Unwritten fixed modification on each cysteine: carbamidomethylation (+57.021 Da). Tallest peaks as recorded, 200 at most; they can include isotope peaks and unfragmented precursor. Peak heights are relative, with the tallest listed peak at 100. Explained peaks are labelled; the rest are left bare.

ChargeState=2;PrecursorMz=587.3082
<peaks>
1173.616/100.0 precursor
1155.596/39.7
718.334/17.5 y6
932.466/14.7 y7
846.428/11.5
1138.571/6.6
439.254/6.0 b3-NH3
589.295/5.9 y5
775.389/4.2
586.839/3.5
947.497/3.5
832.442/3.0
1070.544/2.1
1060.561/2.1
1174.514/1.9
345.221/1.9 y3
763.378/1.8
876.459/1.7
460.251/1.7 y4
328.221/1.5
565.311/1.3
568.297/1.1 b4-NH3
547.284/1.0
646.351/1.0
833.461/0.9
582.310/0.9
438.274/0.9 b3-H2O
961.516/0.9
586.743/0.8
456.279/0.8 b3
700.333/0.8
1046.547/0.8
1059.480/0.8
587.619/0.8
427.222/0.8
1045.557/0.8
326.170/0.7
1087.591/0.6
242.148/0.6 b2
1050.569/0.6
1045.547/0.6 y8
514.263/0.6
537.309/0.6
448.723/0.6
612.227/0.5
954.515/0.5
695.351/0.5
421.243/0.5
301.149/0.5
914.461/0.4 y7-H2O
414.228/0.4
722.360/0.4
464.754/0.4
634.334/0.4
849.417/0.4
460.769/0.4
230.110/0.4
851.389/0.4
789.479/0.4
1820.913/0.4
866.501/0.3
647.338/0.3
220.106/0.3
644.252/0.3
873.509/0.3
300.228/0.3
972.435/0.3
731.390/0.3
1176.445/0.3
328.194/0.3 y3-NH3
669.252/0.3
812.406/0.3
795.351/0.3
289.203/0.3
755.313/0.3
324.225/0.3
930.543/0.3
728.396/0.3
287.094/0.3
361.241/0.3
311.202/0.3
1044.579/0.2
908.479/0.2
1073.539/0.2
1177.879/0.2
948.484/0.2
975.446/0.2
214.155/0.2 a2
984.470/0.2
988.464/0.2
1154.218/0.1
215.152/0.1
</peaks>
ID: QLK(+86.04)EEDGLR, 90%
Modified residues: hydroxyisobutyrylation on K3 | Chemical formula: C49H84N14O19 | Theoretical neutral mass: 1172.6037 Da | Mass error: -1.6 ppm | Explained intensity: 58% | Bonds covered: 6 of 8 | Source protein: Vesicle-associated membrane protein-associated protein B (Vapb, Q9QY76) | Location: 189-197 | Species: Mus musculus

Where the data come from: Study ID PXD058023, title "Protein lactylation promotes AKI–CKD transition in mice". Species sampled: Mus musculus. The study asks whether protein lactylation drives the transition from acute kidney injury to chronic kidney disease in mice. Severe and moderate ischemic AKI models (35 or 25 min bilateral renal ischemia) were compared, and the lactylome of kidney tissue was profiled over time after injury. The sample: material: kidney. The digestion used trypsin. Data acquired on timsTOF Pro. Where isotope peaks gave a fragment's charge, it was converted to its singly charged m/z.